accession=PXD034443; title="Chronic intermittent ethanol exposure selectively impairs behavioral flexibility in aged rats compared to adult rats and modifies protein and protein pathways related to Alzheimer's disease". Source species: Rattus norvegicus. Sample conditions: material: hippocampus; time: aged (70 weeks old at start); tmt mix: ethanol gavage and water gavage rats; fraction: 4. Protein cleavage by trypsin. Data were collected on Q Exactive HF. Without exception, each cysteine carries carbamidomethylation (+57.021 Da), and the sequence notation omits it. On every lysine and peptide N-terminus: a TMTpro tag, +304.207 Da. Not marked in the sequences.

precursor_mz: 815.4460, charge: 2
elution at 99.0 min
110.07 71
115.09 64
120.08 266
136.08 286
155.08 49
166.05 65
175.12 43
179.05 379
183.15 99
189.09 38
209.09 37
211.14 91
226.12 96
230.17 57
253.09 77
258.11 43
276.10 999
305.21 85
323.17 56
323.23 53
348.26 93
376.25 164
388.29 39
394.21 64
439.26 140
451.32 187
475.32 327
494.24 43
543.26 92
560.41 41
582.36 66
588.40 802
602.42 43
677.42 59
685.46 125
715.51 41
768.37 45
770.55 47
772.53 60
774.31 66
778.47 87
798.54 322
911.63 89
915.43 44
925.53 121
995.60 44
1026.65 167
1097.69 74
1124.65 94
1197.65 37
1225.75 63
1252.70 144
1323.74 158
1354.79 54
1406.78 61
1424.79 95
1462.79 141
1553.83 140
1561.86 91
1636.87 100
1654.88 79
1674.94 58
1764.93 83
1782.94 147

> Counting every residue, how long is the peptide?
The peptide has 12 residues.

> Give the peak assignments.
y1 = 179.05, int LP-CO = 183.15, int LP = 211.14, int QE = 258.11, y2 = 276.10, tag ion = 305.21, a1 = 348.26, b1 = 376.25, int PLLD = 439.26, b2 = 475.32, a3 = 560.41, b3 = 588.40, b4 = 685.46, a5 = 770.55, b5 = 798.54, b6 = 911.63, b7 = 1026.65, b8 = 1097.69, b9 = 1225.75, b10 = 1354.79

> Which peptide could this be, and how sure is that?
AVLPLLDAQEPC (99%)